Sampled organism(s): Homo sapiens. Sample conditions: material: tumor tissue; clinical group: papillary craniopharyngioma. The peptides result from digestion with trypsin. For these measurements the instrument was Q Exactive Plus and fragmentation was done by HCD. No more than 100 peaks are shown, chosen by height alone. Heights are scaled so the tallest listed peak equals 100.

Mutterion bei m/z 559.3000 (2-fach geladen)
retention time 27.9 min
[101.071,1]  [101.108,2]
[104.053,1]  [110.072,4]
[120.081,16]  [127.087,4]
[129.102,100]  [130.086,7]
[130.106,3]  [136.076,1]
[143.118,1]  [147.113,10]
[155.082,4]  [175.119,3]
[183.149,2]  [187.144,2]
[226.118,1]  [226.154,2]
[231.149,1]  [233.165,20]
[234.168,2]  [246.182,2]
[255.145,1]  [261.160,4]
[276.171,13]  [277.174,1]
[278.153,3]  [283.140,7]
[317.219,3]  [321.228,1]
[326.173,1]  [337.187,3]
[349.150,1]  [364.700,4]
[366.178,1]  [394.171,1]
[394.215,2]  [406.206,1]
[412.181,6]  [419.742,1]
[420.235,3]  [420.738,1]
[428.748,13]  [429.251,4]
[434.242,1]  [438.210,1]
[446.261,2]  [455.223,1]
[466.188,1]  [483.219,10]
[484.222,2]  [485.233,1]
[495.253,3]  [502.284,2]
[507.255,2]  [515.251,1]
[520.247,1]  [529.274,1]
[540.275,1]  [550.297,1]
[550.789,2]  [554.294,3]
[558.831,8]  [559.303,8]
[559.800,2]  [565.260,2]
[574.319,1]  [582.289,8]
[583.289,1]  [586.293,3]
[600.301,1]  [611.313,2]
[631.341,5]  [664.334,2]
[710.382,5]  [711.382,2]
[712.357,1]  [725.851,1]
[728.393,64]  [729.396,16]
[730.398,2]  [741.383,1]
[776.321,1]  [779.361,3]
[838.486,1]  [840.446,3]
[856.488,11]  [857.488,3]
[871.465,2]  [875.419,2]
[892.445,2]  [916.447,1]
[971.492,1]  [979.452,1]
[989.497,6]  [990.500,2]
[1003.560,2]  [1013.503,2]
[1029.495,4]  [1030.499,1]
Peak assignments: 101.108: a_1, 104.053: immonium M, 129.102: y_1-H2O, 130.086: y_1-NH3, 130.106: y_1-H2O 13C, 147.113: y_1, 226.154: b_2, 278.153: y_2, 321.228: b_3-H2O, 434.242: y_4, 438.210: y_8-NH3^2, 495.253: y_9^2, 550.297: precursor-H2O^2, 550.789: precursor-NH3^2, 559.303: precursor^2, 559.800: precursor^2 13C, 664.334: y_6, 741.383: b_7, 779.361: y_7, 840.446: b_8, 875.419: y_8-NH3, 892.445: y_8, 971.492: b_9, 989.497: y_9, 990.500: y_9 13C
Top hit: KPLN(+0.98)TEGVMK, probable, 90%
PTMs: deamidation on N4
Calculated monoisotopic mass: 1116.5849 Da
Mass error: +0.5 ppm
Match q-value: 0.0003
Protein match: Coagulation factor XIII A chain (F13A1, P00488)
Taxon: Homo sapiens
Precursor neutral mass: 1116.585 Da